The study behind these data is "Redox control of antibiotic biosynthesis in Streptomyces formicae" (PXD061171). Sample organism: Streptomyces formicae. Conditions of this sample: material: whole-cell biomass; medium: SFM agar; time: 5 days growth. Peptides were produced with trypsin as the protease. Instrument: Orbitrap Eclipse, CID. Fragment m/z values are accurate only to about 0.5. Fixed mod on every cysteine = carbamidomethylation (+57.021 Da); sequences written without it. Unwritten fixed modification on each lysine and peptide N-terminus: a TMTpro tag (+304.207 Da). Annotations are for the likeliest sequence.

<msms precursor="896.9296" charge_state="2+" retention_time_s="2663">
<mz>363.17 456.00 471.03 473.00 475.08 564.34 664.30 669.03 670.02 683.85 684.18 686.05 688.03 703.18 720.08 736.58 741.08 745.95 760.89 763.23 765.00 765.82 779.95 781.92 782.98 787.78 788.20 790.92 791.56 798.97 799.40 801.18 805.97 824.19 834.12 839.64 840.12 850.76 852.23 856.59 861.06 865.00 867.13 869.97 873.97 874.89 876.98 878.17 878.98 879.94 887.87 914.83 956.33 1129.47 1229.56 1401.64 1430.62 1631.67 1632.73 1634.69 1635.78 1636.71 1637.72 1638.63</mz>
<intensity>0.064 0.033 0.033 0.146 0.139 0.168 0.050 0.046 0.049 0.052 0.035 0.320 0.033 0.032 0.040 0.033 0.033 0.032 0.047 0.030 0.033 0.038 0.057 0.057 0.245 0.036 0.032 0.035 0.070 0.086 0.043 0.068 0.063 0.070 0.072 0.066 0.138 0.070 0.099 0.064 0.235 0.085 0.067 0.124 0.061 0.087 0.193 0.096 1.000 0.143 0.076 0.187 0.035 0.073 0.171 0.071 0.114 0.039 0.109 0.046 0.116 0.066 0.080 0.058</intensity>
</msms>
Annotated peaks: [(363.17, "y3"), (564.34, "b3"), (664.30, "y6"), (887.87, "precursor-H2O²⁺"), (956.33, "y8"), (1129.47, "b8"), (1229.56, "y11"), (1401.64, "y13"), (1430.62, "b11")]
Plausible peptides:
  SGDATTYEVSDSTR (probable, 90%)
Modified residues: only the fixed ones | Calculated monoisotopic mass: 1791.8447 Da | Error: -0.1 ppm | Matched intensity: 13%